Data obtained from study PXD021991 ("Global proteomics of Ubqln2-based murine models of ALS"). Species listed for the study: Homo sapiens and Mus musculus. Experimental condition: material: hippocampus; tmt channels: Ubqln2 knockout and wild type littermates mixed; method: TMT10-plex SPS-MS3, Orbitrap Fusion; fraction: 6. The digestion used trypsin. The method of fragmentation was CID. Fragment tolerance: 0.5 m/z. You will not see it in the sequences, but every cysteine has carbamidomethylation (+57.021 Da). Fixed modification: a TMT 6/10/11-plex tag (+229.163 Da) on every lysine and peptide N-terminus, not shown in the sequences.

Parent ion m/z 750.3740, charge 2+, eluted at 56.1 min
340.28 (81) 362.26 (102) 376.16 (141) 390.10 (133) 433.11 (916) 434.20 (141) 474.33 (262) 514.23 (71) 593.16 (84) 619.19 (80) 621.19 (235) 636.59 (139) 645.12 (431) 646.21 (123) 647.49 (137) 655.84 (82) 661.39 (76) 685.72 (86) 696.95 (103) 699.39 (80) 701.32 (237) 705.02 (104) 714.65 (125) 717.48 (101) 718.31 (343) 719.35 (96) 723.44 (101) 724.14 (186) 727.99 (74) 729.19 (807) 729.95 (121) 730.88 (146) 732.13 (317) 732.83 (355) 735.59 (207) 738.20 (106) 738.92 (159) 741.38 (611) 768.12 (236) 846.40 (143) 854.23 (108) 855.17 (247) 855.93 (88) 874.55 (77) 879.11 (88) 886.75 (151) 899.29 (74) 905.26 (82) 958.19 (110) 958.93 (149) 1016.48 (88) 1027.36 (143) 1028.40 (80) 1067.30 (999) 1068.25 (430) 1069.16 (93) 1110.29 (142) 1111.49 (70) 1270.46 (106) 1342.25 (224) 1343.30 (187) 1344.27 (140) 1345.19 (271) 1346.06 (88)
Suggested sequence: CCAFSPDGK [98%]
Chemical formula: C58[13C]8H104N14[15N]2O19S2
Theoretical neutral mass: 1498.7314 Da
Precursor error: +1.4 ppm
Matched intensity: 43%
Backbone bonds with an ion: 6 of 8
Residues whose order the peaks leave open: C2-A3, P6-D7
Ions assigned:
mz,ion
376.16,y1
433.11,y2
645.12,y4
732.13,y5
879.11,y6
1110.29,y8
390.10,b1
621.19,b3
768.12,b4
855.17,b5
1067.30,b7
593.16,a3
741.38,parent-H2O(2+)
434.20,y2+i
646.21,y4+i
1068.25,b7+i